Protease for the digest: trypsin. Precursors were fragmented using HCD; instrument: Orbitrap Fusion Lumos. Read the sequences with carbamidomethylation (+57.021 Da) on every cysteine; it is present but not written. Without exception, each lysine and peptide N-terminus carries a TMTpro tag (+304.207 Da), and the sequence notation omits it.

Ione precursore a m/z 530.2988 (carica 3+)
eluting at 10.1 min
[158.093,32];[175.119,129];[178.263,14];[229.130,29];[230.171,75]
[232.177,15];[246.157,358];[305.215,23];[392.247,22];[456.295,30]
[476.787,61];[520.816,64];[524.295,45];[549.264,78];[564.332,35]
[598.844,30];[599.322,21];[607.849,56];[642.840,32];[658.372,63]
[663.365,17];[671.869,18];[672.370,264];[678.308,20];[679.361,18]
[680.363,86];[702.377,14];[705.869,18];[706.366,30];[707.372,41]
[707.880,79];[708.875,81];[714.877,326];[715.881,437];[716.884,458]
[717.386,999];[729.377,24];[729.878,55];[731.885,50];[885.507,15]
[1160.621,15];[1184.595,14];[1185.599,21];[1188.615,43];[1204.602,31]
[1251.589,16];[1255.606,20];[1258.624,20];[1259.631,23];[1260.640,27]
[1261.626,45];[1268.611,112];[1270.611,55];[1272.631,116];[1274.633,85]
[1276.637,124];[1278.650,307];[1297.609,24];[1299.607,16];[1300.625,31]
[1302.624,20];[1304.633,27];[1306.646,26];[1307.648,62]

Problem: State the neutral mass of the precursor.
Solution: 1587.875 Da, which is the difference m/z − 1.00728 multiplied by 3.

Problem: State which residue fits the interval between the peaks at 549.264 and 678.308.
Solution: The gap is 129.044, which matches glutamate (E), residue mass 129.043.

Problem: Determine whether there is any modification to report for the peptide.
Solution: None to report.

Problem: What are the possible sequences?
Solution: SSKESSEAR (prob. 99%)

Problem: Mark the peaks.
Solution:
158.093	y1-NH3
175.119	y1
229.130	y2-NH3
246.157	y2
305.215	intact tag
392.247	b1
456.295	b3^2
520.816	b4^2
524.295	precursor-H2O^3
549.264	y5
564.332	b5^2
598.844	b6-H2O^2
599.322	y8^2
607.849	b6^2
663.365	b7-H2O^2
672.370	b7^2
678.308	y6